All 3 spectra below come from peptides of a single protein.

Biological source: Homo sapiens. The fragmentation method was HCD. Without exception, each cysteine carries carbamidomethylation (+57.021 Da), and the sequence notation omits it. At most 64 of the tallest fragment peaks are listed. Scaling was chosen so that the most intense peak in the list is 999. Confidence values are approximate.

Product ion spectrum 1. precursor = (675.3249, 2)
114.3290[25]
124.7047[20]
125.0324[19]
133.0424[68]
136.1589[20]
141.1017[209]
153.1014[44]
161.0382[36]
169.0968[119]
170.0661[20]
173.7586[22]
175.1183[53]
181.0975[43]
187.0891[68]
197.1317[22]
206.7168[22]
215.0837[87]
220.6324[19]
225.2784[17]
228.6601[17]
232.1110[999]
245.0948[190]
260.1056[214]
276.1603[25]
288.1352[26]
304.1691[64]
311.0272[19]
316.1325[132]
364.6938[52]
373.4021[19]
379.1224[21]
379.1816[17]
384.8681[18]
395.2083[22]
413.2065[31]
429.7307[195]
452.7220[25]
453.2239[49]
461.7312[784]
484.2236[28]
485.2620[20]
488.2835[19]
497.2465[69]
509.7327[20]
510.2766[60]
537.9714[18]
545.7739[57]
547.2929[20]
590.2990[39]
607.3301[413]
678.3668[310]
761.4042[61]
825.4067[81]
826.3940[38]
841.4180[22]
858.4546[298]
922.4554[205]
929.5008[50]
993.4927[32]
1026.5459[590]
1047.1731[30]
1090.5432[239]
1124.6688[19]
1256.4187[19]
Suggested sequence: CVPAPM(+15.99)APPHTR, probability 0.99
Peaks accounted for: 133.04 [a1+], 141.10 [internal PA-CO], 169.10 [internal PA], 175.12 [y1+], 232.11 [a2+], 245.09 [internal PM(+15.99)], 260.11 [b2+], 316.13 [internal APM(+15.99)], 413.21 [y7++], 429.73 [y8-CH4SO++], 452.72 [y8-H2O++], 461.73 [y8++], 484.22 [internal PAPM(+15.99)A], 497.25 [y9++], 510.28 [y4+], 545.77 [y10++], 590.30 [y5-NH3+], 607.33 [y5+], 678.37 [y6+], 761.40 [y7-CH4SO+], 825.41 [y7+], 858.45 [y8-CH4SO+], 922.46 [y8+], 993.49 [y9+], 1026.55 [y10-CH4SO+], 1090.54 [y10+]

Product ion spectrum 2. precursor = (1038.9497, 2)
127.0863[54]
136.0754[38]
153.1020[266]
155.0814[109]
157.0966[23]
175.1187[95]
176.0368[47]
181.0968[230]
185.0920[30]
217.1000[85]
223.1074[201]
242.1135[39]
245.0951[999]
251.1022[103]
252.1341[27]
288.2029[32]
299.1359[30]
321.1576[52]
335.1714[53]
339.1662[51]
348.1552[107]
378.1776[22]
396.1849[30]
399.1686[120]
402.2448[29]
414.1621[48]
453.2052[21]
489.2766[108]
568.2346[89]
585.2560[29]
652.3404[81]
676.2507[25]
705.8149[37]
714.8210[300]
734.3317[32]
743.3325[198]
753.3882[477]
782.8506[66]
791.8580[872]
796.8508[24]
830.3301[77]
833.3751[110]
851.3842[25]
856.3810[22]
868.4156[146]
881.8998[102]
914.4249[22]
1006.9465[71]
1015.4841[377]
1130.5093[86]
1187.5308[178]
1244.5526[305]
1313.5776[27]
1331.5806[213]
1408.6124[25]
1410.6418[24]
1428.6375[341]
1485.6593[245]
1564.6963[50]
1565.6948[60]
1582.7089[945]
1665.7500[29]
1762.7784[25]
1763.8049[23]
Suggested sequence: SYPM(+15.99)PGPSGGDFDTYSNIR, probability 0.99
Peaks accounted for: 127.09 [internal PG-CO], 136.08 [Imm-Y], 155.08 [internal PG], 157.10 [internal PS-CO], 175.12 [y1+], 185.09 [internal PS], 217.10 [internal PM(+15.99)-CO], 223.11 [a2+], 242.11 [internal GPS], 245.10 [internal PM(+15.99)], 251.10 [b2+], 252.13 [internal PGP], 288.20 [y2+], 299.14 [internal GPSG], 339.17 [internal PGPS], 348.16 [b3+], 396.18 [internal PGPSG], 399.17 [internal PM(+15.99)PG], 402.24 [y3+], 414.16 [internal PSGGD], 453.21 [internal PGPSGG], 489.28 [y4+], 652.34 [y5+], 705.81 [y13-H2O++], 714.82 [y13++], 734.33 [y14-H2O++], 743.33 [y14++], 753.39 [y6+], 782.85 [y15-H2O++], 791.86 [y15++], 851.38 [y7-NH3+], 868.42 [y7+], 1006.95 [precursor-CH4SO++], 1015.48 [y8+], 1130.51 [y9+], 1187.53 [y10+], 1244.55 [y11+], 1313.58 [y12-H2O+], 1331.58 [y12+], 1428.64 [y13+], 1485.66 [y14+], 1564.70 [y15-H2O+], 1565.69 [y15-NH3+], 1582.71 [y15+], 1665.75 [y16-CH4SO+]

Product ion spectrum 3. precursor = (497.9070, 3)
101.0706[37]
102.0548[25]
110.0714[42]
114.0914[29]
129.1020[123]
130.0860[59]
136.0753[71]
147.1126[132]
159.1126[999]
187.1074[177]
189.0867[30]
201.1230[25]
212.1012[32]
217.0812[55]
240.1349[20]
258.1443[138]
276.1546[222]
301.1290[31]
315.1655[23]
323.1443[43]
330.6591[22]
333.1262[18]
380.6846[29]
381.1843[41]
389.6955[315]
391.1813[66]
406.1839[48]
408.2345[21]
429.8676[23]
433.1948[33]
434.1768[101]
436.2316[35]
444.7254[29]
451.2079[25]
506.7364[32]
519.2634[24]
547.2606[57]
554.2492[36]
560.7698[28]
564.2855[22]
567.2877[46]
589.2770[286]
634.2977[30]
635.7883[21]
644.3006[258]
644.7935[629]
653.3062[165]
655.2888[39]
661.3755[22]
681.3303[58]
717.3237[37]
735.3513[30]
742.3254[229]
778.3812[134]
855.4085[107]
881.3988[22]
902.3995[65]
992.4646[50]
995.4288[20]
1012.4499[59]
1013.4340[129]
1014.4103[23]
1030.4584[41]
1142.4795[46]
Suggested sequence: SVQGGAHISTYDEK, probability 0.99
Peaks accounted for: 101.07 [Imm-Q], 102.05 [Imm-E], 110.07 [Imm-H], 129.10 [y1-H2O+], 130.09 [y1-NH3+], 136.08 [Imm-Y], 147.11 [y1+], 159.11 [a2+], 187.11 [b2+], 189.09 [internal ST], 201.12 [internal IS], 258.14 [y2-H2O+], 276.15 [y2+], 315.17 [b3+], 323.14 [internal GGAH], 391.18 [y3+], 554.25 [y4+], 560.77 [y10++], 589.28 [y11++], 644.30 [y12-H2O++], 644.79 [y12-NH3++], 653.31 [y12++], 655.29 [y5+], 742.33 [y6+], 855.41 [y7+], 992.46 [y8+]

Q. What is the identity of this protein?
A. Mucin-5B (MUC5B, Q9HC84).